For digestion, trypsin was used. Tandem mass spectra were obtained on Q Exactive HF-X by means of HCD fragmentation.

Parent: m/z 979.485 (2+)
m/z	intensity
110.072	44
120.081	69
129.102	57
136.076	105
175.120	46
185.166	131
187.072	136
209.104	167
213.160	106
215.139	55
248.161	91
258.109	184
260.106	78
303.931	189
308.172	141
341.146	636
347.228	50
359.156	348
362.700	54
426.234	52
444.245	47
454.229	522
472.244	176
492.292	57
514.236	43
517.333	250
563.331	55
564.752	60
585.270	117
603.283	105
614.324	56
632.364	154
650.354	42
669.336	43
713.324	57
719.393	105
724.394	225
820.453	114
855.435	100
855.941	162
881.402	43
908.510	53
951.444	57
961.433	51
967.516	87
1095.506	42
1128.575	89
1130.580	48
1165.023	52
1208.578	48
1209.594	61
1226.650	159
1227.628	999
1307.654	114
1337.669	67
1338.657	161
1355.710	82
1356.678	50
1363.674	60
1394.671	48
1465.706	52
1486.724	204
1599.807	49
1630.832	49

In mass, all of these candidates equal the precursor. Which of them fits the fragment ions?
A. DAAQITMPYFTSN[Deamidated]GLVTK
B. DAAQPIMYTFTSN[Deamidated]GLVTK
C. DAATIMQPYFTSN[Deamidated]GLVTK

Best fit: C
Matching the b and y ions to the spectrum gives 12 for A, 9 for B and 17 for C.

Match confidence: firm, 99%
Fragment annotation:
- 120.081: Imm-F
- 129.102: y1-H2O
- 136.076: Imm-Y
- 185.166: internal LV-CO
- 187.072: b2
- 213.160: internal LV
- 215.139: internal TI
- 248.161: y2
- 258.109: b3
- 260.106: internal MQ
- 341.146: b4-H2O
- 347.228: y3
- 359.156: b4
- 444.245: a5
- 454.229: b5-H2O
- 472.244: b5
- 517.333: y5
- 585.270: b6-H2O
- 603.283: b6
- 614.324: y11 2+
- 632.364: y6
- 669.336: y12-H2O 2+
- 713.324: b7-H2O
- 719.393: y7
- 820.453: y8
- 967.516: y9
- 1130.580: y10
- 1227.628: y11
- 1337.669: y12-H2O
- 1338.657: y12-NH3
- 1486.724: y13
- 1599.807: y14